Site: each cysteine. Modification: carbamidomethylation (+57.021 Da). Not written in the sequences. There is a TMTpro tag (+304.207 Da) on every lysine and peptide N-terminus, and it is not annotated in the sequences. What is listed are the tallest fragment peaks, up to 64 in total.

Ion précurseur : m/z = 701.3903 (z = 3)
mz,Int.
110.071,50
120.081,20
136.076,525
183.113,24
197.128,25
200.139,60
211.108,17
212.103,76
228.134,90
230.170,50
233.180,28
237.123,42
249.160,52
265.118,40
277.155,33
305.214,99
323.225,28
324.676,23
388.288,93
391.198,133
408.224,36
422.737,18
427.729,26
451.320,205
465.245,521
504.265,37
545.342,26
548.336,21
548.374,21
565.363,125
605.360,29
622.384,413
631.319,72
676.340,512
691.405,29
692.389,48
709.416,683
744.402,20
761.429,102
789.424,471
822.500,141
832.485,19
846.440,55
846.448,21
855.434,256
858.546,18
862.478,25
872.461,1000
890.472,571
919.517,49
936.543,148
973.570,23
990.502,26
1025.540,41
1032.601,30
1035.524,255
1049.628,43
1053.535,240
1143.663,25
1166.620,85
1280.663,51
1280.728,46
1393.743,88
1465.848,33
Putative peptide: CPNLTYLNLSGNK 99%
Modified residues: only the fixed ones | Precursor error: +0.2 ppm | Intensity explained: 86% | Source protein: Acidic leucine-rich nuclear phosphoprotein 32 family member E (Anp32e, Q5XIE0) | Location: 87-99 | Order not fixed by the main ion series: P2-N3
Fragment ions:
136.076: Imm-Y
200.139: internal NL-CO
212.103: internal PN
228.134: internal NL
237.123: internal TY-CO
249.160: internal YL-CO
265.118: internal TY
277.155: internal YL
305.214: tag ion
391.198: internal YLN
451.320: y1
465.245: b1
548.336: y2-NH3
565.363: y2
605.360: y3-NH3
622.384: y3
676.340: b3
691.405: y4-H2O
692.389: y4-NH3
709.416: y4
761.429: a4
789.424: b4
822.500: y5
862.478: a5
872.461: b5-H2O
890.472: b5
919.517: y6-NH3
936.543: y6
1025.540: a6
1032.601: y7-NH3
1035.524: b6-H2O
1049.628: y7
1053.535: b6
1166.620: b7
1280.663: b8
1393.743: b9

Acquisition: Biological source: Rattus norvegicus. Proteins were cut into peptides with trypsin. What were the spectra measured on? Q Exactive HF.